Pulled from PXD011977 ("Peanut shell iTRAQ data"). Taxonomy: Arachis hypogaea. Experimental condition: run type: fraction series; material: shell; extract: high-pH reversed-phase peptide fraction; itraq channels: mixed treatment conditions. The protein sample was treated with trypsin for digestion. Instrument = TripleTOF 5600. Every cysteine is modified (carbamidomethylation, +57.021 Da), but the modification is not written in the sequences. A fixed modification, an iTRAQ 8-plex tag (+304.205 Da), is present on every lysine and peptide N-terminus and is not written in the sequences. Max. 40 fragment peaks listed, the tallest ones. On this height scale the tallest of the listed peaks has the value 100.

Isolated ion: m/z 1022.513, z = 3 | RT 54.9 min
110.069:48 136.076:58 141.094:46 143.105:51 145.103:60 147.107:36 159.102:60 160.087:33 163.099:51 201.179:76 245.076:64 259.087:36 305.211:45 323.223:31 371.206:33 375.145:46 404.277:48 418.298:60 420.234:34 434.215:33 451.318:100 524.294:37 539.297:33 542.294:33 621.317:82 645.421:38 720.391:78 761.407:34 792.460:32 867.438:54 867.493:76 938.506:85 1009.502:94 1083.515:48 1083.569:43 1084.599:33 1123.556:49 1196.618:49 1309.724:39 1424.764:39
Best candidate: NSDVFAANSTAMQDLISELQSHVQR
Match confidence: 0.90
Monoisotopic mass: 3064.5191 Da | Intensity explained: 36% | Protein's organism: Arachis hypogaea | Precursor neutral mass: 3064.517 Da | Stretches of unproven order: N1-D3, A7-N8, S9-Q13, S17-E18, L19-S21, H22-R25
Fragment assignments: imm(H) at 110.069, whole tag at 305.211, y4 at 539.297, b3 at 621.317, b4 at 720.391, b5 at 867.438, y7 at 867.493, b6 at 938.506, y9 at 1083.569, b8 at 1123.556, y10 at 1196.618, y11 at 1309.724, y12 at 1424.764